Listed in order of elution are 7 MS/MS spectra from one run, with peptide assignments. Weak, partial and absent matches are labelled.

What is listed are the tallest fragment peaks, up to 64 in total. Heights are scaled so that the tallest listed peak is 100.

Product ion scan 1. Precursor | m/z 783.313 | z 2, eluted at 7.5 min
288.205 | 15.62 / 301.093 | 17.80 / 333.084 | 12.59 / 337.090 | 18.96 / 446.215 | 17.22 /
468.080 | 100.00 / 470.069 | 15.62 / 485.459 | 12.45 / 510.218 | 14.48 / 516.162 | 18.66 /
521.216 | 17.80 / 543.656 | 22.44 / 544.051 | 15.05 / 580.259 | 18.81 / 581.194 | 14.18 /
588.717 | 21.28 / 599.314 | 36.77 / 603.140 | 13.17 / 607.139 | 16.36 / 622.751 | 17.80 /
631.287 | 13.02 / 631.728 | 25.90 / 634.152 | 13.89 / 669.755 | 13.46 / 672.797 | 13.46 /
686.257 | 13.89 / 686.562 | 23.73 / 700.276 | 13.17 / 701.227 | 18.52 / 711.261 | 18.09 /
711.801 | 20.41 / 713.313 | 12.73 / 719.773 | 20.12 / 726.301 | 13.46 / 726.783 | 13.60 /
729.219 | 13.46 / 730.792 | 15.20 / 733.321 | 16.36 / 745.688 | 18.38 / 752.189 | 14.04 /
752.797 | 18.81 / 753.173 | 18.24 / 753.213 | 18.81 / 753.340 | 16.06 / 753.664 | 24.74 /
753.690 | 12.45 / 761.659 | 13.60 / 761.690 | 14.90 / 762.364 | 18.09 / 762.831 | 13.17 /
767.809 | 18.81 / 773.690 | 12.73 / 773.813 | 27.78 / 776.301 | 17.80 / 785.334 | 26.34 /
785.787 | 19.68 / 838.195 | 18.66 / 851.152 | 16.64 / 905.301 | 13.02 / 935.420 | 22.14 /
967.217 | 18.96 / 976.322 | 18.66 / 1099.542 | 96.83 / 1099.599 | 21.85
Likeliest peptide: unidentified

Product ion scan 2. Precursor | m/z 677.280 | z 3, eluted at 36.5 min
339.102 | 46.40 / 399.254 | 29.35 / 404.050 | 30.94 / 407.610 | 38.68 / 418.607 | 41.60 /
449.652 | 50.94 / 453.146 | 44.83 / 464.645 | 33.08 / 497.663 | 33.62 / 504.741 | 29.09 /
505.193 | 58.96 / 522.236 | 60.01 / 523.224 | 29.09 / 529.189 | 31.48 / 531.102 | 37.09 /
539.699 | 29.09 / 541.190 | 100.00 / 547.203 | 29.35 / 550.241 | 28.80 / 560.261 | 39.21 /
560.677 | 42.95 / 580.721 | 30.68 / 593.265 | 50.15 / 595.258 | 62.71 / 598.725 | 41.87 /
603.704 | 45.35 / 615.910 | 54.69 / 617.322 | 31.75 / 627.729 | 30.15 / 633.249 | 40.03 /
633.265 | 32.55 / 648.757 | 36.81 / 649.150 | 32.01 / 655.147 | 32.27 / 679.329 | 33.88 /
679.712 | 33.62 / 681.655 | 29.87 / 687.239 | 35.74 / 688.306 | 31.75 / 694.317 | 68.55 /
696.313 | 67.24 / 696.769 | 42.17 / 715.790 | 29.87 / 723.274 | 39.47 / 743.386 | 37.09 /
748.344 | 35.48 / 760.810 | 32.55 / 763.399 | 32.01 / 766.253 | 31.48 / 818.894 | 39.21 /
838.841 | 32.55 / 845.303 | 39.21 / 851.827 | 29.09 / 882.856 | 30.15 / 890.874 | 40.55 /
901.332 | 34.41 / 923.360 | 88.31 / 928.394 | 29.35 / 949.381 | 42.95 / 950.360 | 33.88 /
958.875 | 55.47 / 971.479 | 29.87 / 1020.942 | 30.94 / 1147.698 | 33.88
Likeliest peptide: no confident match

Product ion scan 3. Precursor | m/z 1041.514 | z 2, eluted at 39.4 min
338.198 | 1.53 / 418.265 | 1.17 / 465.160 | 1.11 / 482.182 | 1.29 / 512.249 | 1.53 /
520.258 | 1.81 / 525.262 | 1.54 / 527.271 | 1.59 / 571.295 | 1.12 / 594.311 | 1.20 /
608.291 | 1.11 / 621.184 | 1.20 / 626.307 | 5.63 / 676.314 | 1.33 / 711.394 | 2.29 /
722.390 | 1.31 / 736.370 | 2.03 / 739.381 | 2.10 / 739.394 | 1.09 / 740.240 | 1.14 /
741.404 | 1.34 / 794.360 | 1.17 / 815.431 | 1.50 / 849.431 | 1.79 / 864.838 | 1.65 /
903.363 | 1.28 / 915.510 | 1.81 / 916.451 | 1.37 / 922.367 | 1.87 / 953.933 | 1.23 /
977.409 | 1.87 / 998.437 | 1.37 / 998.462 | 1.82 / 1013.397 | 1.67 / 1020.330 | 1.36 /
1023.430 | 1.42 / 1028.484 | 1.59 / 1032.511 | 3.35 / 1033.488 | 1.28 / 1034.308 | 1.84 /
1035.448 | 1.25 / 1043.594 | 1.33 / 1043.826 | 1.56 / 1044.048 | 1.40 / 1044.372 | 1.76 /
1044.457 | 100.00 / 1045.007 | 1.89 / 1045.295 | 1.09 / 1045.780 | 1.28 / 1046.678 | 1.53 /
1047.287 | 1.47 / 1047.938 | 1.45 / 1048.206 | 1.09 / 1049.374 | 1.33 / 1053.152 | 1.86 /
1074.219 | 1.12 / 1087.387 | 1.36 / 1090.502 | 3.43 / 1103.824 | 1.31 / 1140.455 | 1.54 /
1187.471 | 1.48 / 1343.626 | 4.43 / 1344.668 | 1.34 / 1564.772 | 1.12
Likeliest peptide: LPADQTLPGVDIQQSASGER
Conf.: 45%
Close rivals: -
Interpreted peaks: b6 626.307 | y10 1090.502 | precursor-H2O^2 1032.511 | b5 525.262 | b7 739.394

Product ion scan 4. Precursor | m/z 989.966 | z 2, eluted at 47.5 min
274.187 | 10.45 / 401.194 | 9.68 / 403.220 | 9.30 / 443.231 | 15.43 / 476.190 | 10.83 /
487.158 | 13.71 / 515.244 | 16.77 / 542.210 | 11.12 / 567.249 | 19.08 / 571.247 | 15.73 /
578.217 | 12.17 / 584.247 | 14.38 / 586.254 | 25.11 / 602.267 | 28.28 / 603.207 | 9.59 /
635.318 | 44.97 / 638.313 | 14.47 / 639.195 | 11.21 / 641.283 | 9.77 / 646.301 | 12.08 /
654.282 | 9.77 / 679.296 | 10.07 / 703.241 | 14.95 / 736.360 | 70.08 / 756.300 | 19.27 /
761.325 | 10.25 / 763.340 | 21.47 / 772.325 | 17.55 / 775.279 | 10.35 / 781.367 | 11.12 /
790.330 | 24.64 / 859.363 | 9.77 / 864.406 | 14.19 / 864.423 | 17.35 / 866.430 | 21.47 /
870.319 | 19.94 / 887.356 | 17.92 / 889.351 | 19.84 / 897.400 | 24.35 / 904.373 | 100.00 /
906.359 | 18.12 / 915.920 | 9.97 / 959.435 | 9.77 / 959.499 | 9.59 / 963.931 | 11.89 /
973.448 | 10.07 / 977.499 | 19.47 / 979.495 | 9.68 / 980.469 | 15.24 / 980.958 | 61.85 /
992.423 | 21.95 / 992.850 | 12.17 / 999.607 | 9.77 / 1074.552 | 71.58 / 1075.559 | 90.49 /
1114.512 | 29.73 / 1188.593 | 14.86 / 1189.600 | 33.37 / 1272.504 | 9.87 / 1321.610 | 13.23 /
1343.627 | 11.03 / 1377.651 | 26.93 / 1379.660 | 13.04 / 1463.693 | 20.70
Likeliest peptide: unidentified

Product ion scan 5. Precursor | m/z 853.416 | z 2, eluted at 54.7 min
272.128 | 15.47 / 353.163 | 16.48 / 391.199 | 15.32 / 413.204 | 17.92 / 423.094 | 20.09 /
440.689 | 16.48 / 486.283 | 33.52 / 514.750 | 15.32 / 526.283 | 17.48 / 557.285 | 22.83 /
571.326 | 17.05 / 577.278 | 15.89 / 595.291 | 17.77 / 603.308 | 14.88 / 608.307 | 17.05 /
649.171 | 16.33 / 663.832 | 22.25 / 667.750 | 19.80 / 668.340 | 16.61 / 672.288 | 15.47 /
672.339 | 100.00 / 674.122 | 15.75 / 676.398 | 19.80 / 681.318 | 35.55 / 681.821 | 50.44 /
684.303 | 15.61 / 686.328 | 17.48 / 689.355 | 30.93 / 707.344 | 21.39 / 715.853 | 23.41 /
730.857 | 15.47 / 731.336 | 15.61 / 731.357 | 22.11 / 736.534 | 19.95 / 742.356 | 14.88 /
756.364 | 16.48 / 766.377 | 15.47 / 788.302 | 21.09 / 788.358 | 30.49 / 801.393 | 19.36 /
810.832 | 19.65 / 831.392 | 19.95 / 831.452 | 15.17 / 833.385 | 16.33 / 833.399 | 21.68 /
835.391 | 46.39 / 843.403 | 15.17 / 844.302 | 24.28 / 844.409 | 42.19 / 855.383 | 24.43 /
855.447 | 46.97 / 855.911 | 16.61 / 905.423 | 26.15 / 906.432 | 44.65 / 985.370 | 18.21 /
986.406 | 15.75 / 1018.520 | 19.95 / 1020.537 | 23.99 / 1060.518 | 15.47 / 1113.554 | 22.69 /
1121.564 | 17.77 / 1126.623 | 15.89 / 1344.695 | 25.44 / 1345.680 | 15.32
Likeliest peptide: unknown

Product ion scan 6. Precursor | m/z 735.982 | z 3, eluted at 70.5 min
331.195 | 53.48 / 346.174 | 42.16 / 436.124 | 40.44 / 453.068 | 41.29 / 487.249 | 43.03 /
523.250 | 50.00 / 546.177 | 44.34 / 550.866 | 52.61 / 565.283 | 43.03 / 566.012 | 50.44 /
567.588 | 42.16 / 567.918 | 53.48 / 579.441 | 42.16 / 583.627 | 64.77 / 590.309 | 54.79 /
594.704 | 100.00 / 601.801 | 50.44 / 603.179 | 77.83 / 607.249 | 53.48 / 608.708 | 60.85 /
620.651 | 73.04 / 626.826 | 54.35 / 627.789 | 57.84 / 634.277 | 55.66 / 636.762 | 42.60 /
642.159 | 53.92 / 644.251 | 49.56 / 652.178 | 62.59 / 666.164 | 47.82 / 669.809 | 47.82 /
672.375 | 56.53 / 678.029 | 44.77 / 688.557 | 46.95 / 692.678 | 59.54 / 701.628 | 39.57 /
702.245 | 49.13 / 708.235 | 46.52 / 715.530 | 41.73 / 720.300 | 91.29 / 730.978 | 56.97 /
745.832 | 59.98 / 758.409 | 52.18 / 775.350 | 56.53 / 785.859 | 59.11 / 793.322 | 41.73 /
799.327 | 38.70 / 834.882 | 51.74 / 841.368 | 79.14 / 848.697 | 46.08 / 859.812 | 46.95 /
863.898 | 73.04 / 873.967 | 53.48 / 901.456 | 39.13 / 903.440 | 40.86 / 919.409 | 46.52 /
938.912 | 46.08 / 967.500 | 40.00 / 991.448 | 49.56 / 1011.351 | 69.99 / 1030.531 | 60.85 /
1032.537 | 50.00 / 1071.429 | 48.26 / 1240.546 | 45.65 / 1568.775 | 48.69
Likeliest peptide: unknown

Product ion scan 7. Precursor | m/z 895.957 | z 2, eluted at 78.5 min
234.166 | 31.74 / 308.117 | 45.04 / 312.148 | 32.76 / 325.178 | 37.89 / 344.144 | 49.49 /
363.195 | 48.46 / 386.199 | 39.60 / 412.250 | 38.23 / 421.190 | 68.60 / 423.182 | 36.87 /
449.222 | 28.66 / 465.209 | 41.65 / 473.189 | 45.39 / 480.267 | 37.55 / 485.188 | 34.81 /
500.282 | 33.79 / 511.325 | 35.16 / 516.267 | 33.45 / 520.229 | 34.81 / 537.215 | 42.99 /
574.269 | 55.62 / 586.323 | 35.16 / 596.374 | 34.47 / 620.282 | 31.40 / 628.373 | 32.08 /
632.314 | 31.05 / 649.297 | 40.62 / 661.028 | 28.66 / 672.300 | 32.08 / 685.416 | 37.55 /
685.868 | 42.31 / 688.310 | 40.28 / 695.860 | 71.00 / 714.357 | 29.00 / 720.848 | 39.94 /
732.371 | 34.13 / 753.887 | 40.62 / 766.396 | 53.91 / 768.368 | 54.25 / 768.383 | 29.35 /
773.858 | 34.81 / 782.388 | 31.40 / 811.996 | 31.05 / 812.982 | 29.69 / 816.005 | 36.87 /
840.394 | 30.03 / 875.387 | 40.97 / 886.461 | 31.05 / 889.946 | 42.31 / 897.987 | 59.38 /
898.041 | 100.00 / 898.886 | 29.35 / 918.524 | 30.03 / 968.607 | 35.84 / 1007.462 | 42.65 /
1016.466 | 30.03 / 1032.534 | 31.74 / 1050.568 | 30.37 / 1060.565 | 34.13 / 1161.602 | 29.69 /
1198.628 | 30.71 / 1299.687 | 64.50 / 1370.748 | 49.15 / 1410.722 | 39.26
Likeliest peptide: FIC[+57.0215]PLTGMWPINTLK
Conf.: 25%
Close rivals: -
Interpreted peaks: b3 421.190 | y12 1370.748 | y12^2 685.868 | y6 685.416 | b6 732.371 | b6-H2O 714.357

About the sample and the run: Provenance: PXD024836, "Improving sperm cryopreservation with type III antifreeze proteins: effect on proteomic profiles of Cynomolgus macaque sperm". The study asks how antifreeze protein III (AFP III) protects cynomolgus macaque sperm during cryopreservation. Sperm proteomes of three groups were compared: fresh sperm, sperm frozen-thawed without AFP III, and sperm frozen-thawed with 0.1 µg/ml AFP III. Cleaved with trypsin. Which instrument? timsTOF Pro.